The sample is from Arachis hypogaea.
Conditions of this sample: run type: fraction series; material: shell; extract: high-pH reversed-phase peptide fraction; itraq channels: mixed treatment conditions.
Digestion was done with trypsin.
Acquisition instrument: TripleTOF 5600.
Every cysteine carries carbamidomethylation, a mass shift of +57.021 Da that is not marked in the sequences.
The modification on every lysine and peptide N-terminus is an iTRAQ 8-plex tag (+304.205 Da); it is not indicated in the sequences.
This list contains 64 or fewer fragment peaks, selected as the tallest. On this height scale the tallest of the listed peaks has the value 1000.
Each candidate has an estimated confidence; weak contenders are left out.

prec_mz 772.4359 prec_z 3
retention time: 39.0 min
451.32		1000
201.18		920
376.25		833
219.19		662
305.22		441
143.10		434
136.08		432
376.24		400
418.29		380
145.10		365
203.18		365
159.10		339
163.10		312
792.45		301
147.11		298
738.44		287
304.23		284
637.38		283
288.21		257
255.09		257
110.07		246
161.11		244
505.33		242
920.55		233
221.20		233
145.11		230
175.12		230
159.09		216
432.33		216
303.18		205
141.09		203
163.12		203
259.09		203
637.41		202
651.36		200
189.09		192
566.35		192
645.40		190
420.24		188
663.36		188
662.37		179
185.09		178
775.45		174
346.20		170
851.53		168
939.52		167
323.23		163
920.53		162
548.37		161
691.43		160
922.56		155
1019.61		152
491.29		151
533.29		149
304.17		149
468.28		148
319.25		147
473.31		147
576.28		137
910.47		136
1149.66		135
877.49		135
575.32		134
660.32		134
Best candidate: ISWTQVETGSAITWK (0.99)
Molecular formula: C92[13C]14H167N25[15N]2O30 | Backbone bonds with an ion: 8 of 14
Fragment assignments:
451.32: y1 +K
738.44: y3 +TW
851.53: y4 +I
922.56: y5 +A
418.29: b1 +I
505.33: b2 +S
792.45: b4 +WT
920.53: b5 +Q
1149.66: y8-H2O
159.09: imm W